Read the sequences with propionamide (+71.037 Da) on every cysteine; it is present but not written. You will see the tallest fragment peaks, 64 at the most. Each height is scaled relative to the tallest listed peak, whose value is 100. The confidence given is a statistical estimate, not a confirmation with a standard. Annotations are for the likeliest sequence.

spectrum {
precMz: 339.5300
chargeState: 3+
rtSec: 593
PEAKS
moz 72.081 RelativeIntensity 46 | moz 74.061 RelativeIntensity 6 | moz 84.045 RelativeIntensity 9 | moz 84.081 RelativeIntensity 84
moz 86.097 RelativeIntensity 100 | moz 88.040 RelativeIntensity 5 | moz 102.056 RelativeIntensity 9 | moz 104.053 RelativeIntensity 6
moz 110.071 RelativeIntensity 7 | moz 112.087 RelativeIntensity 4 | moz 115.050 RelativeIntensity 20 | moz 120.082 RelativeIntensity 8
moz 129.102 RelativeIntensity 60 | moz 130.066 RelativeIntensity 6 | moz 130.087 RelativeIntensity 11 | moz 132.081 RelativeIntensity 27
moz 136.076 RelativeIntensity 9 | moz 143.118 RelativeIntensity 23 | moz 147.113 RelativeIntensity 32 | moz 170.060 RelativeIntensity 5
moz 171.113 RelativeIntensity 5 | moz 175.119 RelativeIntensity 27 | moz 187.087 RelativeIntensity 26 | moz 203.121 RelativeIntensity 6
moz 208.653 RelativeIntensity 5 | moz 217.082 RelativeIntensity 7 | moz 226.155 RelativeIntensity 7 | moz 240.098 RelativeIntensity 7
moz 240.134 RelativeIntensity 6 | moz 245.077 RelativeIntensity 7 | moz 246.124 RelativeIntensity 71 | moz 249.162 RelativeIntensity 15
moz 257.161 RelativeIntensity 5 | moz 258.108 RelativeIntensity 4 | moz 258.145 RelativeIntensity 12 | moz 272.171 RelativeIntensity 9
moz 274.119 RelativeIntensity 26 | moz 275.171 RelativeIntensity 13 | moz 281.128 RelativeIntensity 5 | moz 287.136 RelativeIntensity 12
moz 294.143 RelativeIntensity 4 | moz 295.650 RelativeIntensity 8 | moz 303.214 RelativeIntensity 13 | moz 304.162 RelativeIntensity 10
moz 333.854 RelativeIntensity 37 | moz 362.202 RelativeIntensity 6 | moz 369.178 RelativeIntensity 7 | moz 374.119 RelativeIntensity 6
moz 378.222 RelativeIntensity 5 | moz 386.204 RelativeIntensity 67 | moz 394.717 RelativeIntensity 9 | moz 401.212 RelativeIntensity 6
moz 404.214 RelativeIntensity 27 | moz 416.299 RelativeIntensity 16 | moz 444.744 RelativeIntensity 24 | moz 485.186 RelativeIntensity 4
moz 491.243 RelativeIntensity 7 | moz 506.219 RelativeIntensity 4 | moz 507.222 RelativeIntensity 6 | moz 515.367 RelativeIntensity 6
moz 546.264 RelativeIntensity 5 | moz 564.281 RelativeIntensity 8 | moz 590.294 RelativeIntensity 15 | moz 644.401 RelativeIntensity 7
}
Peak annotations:
  175.119 y1 +R
  303.214 y2 +K
  416.299 y3 +L
  208.653 y3^2
  515.367 y4 +V
  444.744 y7^2 +DEE
  187.087 b3^2 +KDE
  378.222 y6-H2O^2
  485.186 b4-NH3
  333.854 p-NH3^3
  374.119 internal DEE
  72.081 immonium V
  84.045 immonium E-H2O
  84.081 immonium K-NH3
  86.097 immonium L/I
  88.040 immonium D
  102.056 immonium E
  112.087 immonium R-NH3
Best match: KDEEVLKR
Certainty: 0.99
Mods: none; Calculated monoisotopic mass: 1015.5662 Da; Precursor error: +1.9 ppm; Share of listed intensity explained: 40%; From protein: Spliceosome RNA helicase DDX39B (DDX39A, Q5E970); Location: 155-162; Protein's organism: Bos taurus; Stretches of unproven order: D2-E3

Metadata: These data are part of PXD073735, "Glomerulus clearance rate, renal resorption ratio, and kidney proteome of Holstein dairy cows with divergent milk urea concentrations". organism=Bos taurus. The sample: strain: German Holstein; material: kidney cortex and medulla; medium: total mixed ration, 15% crude protein. Cleavage enzyme: trypsin. Instrument used: Q Exactive HF.